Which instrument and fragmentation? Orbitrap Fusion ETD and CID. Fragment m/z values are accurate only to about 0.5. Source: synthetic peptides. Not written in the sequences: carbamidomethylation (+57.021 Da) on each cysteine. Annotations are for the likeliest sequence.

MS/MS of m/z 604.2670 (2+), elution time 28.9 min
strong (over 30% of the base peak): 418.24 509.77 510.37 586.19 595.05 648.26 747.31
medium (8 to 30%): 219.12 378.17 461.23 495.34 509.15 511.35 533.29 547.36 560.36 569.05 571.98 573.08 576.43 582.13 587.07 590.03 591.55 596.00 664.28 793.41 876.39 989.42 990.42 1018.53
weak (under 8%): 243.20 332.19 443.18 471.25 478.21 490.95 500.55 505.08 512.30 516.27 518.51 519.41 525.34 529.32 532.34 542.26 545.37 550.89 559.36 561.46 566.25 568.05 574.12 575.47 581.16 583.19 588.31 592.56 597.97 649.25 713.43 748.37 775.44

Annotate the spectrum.
418.24 is y4+, 533.29 is y5+ +D, 648.26 is y6+ +D, 747.31 is y7+ +V, 876.39 is y8+ +E, 989.42 is y9+ +L, 495.34 is y9++, 219.12 is b2+ +SM, 332.19 is b3+ +L, 461.23 is b4+ +E, 560.36 is b5+ +V, 516.27 is y5-NH3+, 443.18 is b4-H2O+, 542.26 is b5-H2O+, 532.34 is a5+, 595.05 is prec-H2O++, 561.46 is b5+ M+1, 649.25 is y6+ M+1, 748.37 is y7+ M+1, 990.42 is y9+ M+1

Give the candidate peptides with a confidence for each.
1. SMLEVDDEGGR - 90%

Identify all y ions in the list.
y4, y5, y6, y7, y8 and y9.

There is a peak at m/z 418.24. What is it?
The peak at m/z 418.24 is y4+: the last 4 residues (EGGR), charge 1+.

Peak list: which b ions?
b2, b3, b4 and b5.